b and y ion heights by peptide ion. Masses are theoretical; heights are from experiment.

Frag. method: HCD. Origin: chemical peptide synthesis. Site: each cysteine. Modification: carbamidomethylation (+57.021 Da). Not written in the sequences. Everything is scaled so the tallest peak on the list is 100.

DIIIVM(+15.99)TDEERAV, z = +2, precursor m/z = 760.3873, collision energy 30
```text
229.118, 78 "b2"
342.202, 100 "b3"
345.224, 9 "y3"
455.286, 36 "b4"
474.267, 10 "y4"
483.713, 3 "y8²⁺"
533.248, 9 "y9²⁺"
554.355, 8 "b5"
589.790, 5 "y10²⁺"
603.310, 11 "y5"
646.332, 5 "y11²⁺"
701.390, 5 "b6"
718.337, 16 "y6"
819.384, 35 "y7"
966.420, 56 "y8"
1065.488, 76 "y9"
1178.572, 44 "y10"
1291.656, 7 "y11"
```

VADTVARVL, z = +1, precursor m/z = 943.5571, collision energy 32
```text
171.113, 3 "b2"
286.140, 5 "b3"
387.187, 20 "b4"
458.309, 6 "y4"
486.256, 10 "b5"
658.425, 100 "y6"
713.394, 31 "b7"
812.462, 8 "b8"
```

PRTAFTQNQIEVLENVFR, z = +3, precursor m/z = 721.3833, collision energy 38
```text
175.119, 27 "y1"
254.161, 11 "b2"
287.161, 2 "b5²⁺"
322.187, 12 "y2"
337.685, 6 "b6²⁺"
355.209, 3 "b3"
401.714, 8 "b7²⁺"
421.256, 7 "y3"
426.246, 17 "b4"
458.735, 21 "b8²⁺"
522.765, 26 "b9²⁺"
535.299, 35 "y4"
573.314, 50 "b5"
579.307, 3 "b10²⁺"
643.828, 3 "b11²⁺"
664.341, 43 "y5"
674.362, 27 "b6"
777.425, 62 "y6"
802.421, 44 "b7"
871.447, 2 "b15²⁺"
876.494, 57 "y7"
916.464, 32 "b8"
1005.536, 100 "y8"
1044.522, 26 "b9"
1118.620, 39 "y9"
1157.606, 2 "b10"
1246.679, 3 "y10"
1286.649, 7 "b11"
1360.722, 3 "y11"
```